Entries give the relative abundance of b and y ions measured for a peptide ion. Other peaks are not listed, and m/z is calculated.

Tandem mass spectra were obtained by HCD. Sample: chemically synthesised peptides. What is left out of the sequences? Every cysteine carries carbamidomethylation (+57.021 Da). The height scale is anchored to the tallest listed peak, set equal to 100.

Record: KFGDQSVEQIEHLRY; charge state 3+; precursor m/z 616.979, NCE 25
#1 moz:182.081 rel:7 label:y1+
#2 moz:276.171 rel:12 label:b2+
#3 moz:294.666 rel:17 label:y4++
#4 moz:332.158 rel:5 label:b6++
#5 moz:338.182 rel:14 label:y2+
#6 moz:359.188 rel:12 label:y5++
#7 moz:381.693 rel:2 label:b7++
#8 moz:415.730 rel:11 label:y6++
#9 moz:446.214 rel:14 label:b8++
#10 moz:448.219 rel:12 label:b4+
#11 moz:451.266 rel:21 label:y3+
#12 moz:479.759 rel:13 label:y7++
#13 moz:510.243 rel:16 label:b9++
#14 moz:544.280 rel:15 label:y8++
#15 moz:566.785 rel:4 label:b10++
#16 moz:576.278 rel:5 label:b5+
#17 moz:588.325 rel:47 label:y4+
#18 moz:593.814 rel:4 label:y9++
#19 moz:631.307 rel:3 label:b11++
#20 moz:637.330 rel:9 label:y10++
#21 moz:663.310 rel:16 label:b6+
#22 moz:699.836 rel:11 label:b12++
#23 moz:701.360 rel:19 label:y11++
#24 moz:717.368 rel:56 label:y5+
#25 moz:756.378 rel:4 label:b13++
#26 moz:758.873 rel:7 label:y12++
#27 moz:762.378 rel:20 label:b7+
#28 moz:787.384 rel:62 label:y13++
#29 moz:830.452 rel:23 label:y6+
#30 moz:834.429 rel:2 label:b14++
#31 moz:860.918 rel:100 label:y14++
#32 moz:891.421 rel:19 label:b8+
#33 moz:958.510 rel:10 label:y7+
#34 moz:1019.479 rel:18 label:b9+
#35 moz:1087.553 rel:11 label:y8+
#36 moz:1132.563 rel:5 label:b10+
#37 moz:1186.621 rel:2 label:y9+
#38 moz:1261.606 rel:3 label:b11+
#39 moz:1273.654 rel:2 label:y10+

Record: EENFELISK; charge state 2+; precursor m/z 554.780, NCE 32
#1 moz:147.113 rel:23 label:y1+
#2 moz:234.145 rel:100 label:y2+
#3 moz:259.092 rel:14 label:b2+
#4 moz:347.229 rel:44 label:y3+
#5 moz:373.135 rel:4 label:b3+
#6 moz:460.313 rel:54 label:y4+
#7 moz:589.356 rel:59 label:y5+
#8 moz:736.424 rel:39 label:y6+
#9 moz:850.467 rel:46 label:y7+

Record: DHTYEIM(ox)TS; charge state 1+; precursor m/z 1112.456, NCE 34
#1 moz:253.093 rel:95 label:b2+
#2 moz:354.141 rel:80 label:b3+
#3 moz:467.217 rel:5 label:y4+
#4 moz:517.204 rel:26 label:b4+
#5 moz:596.260 rel:1 label:y5+
#6 moz:646.247 rel:100 label:b5+
#7 moz:759.331 rel:39 label:b6+
#8 moz:860.371 rel:2 label:y7+
#9 moz:906.366 rel:11 label:b7+
#10 moz:997.430 rel:2 label:y8+
#11 moz:1007.414 rel:3 label:b8+

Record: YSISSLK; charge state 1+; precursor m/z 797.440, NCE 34
#1 moz:147.113 rel:35 label:y1+
#2 moz:251.103 rel:39 label:b2+
#3 moz:260.197 rel:32 label:y2+
#4 moz:347.229 rel:57 label:y3+
#5 moz:364.187 rel:14 label:b3+
#6 moz:434.261 rel:100 label:y4+
#7 moz:451.219 rel:17 label:b4+
#8 moz:538.251 rel:11 label:b5+
#9 moz:547.345 rel:34 label:y5+
#10 moz:634.377 rel:21 label:y6+
#11 moz:651.335 rel:3 label:b6+

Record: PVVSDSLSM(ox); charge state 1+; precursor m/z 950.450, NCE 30
#1 moz:166.053 rel:11 label:y1+
#2 moz:197.128 rel:100 label:b2+
#3 moz:253.085 rel:82 label:y2+
#4 moz:296.197 rel:74 label:b3+
#5 moz:366.169 rel:16 label:y3+
#6 moz:383.229 rel:22 label:b4+
#7 moz:453.201 rel:12 label:y4+
#8 moz:498.256 rel:67 label:b5+
#9 moz:585.288 rel:59 label:b6+
#10 moz:655.260 rel:15 label:y6+
#11 moz:698.372 rel:37 label:b7+
#12 moz:754.329 rel:13 label:y7+
#13 moz:785.404 rel:18 label:b8+

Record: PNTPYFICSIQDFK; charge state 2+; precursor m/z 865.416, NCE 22
#1 moz:147.113 rel:7 label:y1+
#2 moz:212.103 rel:37 label:b2+
#3 moz:294.181 rel:30 label:y2+
#4 moz:313.151 rel:100 label:b3+
#5 moz:409.208 rel:9 label:y3+
#6 moz:410.203 rel:3 label:b4+
#7 moz:537.267 rel:10 label:y4+
#8 moz:573.267 rel:8 label:b5+
#9 moz:650.351 rel:4 label:y5+
#10 moz:709.345 rel:24 label:y11++
#11 moz:720.335 rel:12 label:b6+
#12 moz:737.383 rel:10 label:y6+
#13 moz:759.869 rel:35 label:y12++
#14 moz:816.890 rel:3 label:y13++
#15 moz:833.419 rel:18 label:b7+
#16 moz:897.413 rel:37 label:y7+
#17 moz:993.450 rel:5 label:b8+
#18 moz:1010.498 rel:22 label:y8+
#19 moz:1157.566 rel:16 label:y9+
#20 moz:1193.566 rel:3 label:b10+
#21 moz:1320.629 rel:6 label:y10+
#22 moz:1321.625 rel:7 label:b11+
#23 moz:1417.682 rel:66 label:y11+
#24 moz:1436.651 rel:18 label:b12+
#25 moz:1518.730 rel:12 label:y12+
#26 moz:1583.720 rel:2 label:b13+

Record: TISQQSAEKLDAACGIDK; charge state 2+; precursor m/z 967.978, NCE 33
#1 moz:147.113 rel:21 label:y1+
#2 moz:215.139 rel:42 label:b2+
#3 moz:262.140 rel:55 label:y2+
#4 moz:302.171 rel:12 label:b3+
#5 moz:375.224 rel:9 label:y3+
#6 moz:430.230 rel:9 label:b4+
#7 moz:432.245 rel:39 label:y4+
#8 moz:558.288 rel:12 label:b5+
#9 moz:592.276 rel:42 label:y5+
#10 moz:645.320 rel:9 label:b6+
#11 moz:663.313 rel:33 label:y6+
#12 moz:689.338 rel:3 label:y13++
#13 moz:716.357 rel:3 label:b7+
#14 moz:734.350 rel:58 label:y7+
#15 moz:753.367 rel:12 label:y14++
#16 moz:817.396 rel:12 label:y15++
#17 moz:845.400 rel:6 label:b8+
#18 moz:849.377 rel:39 label:y8+
#19 moz:860.912 rel:100 label:y16++
#20 moz:962.461 rel:42 label:y9+
#21 moz:1086.579 rel:15 label:b10+
#22 moz:1090.556 rel:36 label:y10+
#23 moz:1201.606 rel:21 label:b11+
#24 moz:1219.599 rel:30 label:y11+
#25 moz:1272.643 rel:9 label:b12+
#26 moz:1290.636 rel:33 label:y12+
#27 moz:1377.668 rel:55 label:y13+
#28 moz:1505.726 rel:12 label:y14+
#29 moz:1720.817 rel:3 label:y16+

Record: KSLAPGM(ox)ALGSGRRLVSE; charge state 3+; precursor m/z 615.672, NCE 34
#1 moz:148.060 rel:6 label:y1+
#2 moz:216.134 rel:14 label:b2+
#3 moz:235.092 rel:8 label:y2+
#4 moz:329.218 rel:6 label:b3+
#5 moz:400.255 rel:20 label:b4+
#6 moz:408.738 rel:2 label:y7++
#7 moz:537.307 rel:2 label:y10++
#8 moz:572.825 rel:8 label:y11++
#9 moz:674.854 rel:6 label:y13++
#10 moz:723.380 rel:100 label:y14++
#11 moz:758.899 rel:42 label:y15++
#12 moz:815.441 rel:38 label:y16++
#13 moz:858.957 rel:70 label:y17++

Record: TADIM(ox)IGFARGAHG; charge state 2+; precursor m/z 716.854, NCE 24
#1 moz:173.092 rel:10 label:b2+
#2 moz:213.098 rel:33 label:y2+
#3 moz:288.119 rel:44 label:b3+
#4 moz:341.157 rel:6 label:y4+
#5 moz:401.203 rel:20 label:b4+
#6 moz:516.756 rel:15 label:y10++
#7 moz:548.238 rel:26 label:b5+
#8 moz:568.295 rel:20 label:y6+
#9 moz:573.298 rel:57 label:y11++
#10 moz:630.811 rel:52 label:y12++
#11 moz:661.323 rel:16 label:b6+
#12 moz:666.330 rel:7 label:y13++
#13 moz:679.338 rel:62 label:b13++
#14 moz:715.363 rel:16 label:y7+
#15 moz:772.385 rel:100 label:y8+
#16 moz:885.469 rel:44 label:y9+
#17 moz:1032.504 rel:40 label:y10+
#18 moz:1220.609 rel:28 label:b12+
#19 moz:1260.615 rel:5 label:y12+

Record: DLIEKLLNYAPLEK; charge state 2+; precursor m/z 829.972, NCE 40
#1 moz:147.113 rel:16 label:y1+
#2 moz:229.118 rel:59 label:b2+
#3 moz:276.155 rel:31 label:y2+
#4 moz:342.202 rel:23 label:b3+
#5 moz:389.239 rel:13 label:y3+
#6 moz:471.245 rel:10 label:b4+
#7 moz:486.292 rel:100 label:y4+
#8 moz:551.811 rel:2 label:b9++
#9 moz:557.329 rel:18 label:y5+
#10 moz:594.853 rel:3 label:y10++
#11 moz:599.340 rel:4 label:b5+
#12 moz:659.374 rel:2 label:y11++
#13 moz:712.424 rel:16 label:b6+
#14 moz:720.393 rel:8 label:y6+
#15 moz:825.508 rel:4 label:b7+
#16 moz:834.436 rel:11 label:y7+
#17 moz:939.551 rel:5 label:b8+
#18 moz:947.520 rel:11 label:y8+
#19 moz:1060.604 rel:8 label:y9+
#20 moz:1102.614 rel:2 label:b9+
#21 moz:1173.651 rel:2 label:b10+
#22 moz:1188.699 rel:4 label:y10+
#23 moz:1317.741 rel:2 label:y11+

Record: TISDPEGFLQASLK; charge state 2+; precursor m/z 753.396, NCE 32
#1 moz:147.113 rel:7 label:y1+
#2 moz:215.139 rel:53 label:b2+
#3 moz:260.197 rel:3 label:y2+
#4 moz:302.171 rel:7 label:b3+
#5 moz:347.229 rel:7 label:y3+
#6 moz:417.198 rel:8 label:b4+
#7 moz:418.266 rel:10 label:y4+
#8 moz:545.301 rel:58 label:y10++
#9 moz:546.325 rel:10 label:y5+
#10 moz:659.409 rel:11 label:y6+
#11 moz:806.477 rel:6 label:y7+
#12 moz:863.499 rel:34 label:y8+
#13 moz:992.541 rel:17 label:y9+
#14 moz:1089.594 rel:100 label:y10+
#15 moz:1204.621 rel:11 label:y11+
#16 moz:1291.653 rel:61 label:y12+